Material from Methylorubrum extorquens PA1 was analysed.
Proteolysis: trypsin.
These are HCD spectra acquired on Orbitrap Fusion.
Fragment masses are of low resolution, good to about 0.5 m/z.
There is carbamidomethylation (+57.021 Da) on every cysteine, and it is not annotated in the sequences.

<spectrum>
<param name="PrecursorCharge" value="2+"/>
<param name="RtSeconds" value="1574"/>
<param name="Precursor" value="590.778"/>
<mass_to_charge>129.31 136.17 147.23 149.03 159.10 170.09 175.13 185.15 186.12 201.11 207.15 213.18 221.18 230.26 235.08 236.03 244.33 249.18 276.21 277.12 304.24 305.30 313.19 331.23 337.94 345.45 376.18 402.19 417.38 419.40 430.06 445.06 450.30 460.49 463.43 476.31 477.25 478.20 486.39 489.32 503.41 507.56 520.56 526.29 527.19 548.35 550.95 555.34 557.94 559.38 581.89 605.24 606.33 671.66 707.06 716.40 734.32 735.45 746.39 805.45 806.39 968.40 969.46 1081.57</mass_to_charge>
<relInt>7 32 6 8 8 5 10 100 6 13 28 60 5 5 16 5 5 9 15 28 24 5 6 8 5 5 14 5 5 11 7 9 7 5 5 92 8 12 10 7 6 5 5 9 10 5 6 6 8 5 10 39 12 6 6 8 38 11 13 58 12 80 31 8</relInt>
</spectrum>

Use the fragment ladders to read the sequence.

Precursor record: m/z 590.778 | charge 2+ | neutral mass 1179.541 Da.

y series | from C-terminus | start H2O + H+ (19.018):
y1 175.13: +156.11 = R
y2 304.24: +129.11 = E
y 605.24: +301.00 = a gap consistent with D + W
y 734.32: +129.08 = E
y 805.45: +71.13 = A
y 968.40: +162.95 = Y
y 1081.57: +113.17 = L/I
The last y ion falls 98.98 short of MH+, which corresponds to V

From a start of one proton (1.007), the b ions read from the N-terminal end:
b2 213.18: +212.17 = a gap consistent with D + P, or L/I + V
b3 376.18: +163.00 = Y

Combined: VLYAE[301.00 Da]ER. These steps give only the mass of each gap. I and L are not distinguished.

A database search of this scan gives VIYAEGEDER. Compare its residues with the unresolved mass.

Gap 301.00 -> GED (301.091)
The peptide's calculated mass is 1179.541 Da.

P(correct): 0.99
Annotated peaks: y1 = 175.13; y2 = 304.24; y5 = 605.24; y6 = 734.32; y7 = 805.45; y8 = 968.40; y9 = 1081.57; b2 = 213.18; b3 = 376.18; y3-NH3 = 402.19; y6-H2O = 716.40; a2 = 185.15; y3 or a4 = 419.40; precursor-H2O 2+ = 581.89; imm Y = 136.17; y5 iso1 = 606.33; y6 iso1 = 735.45; y7 iso1 = 806.39; y8 iso1 = 969.46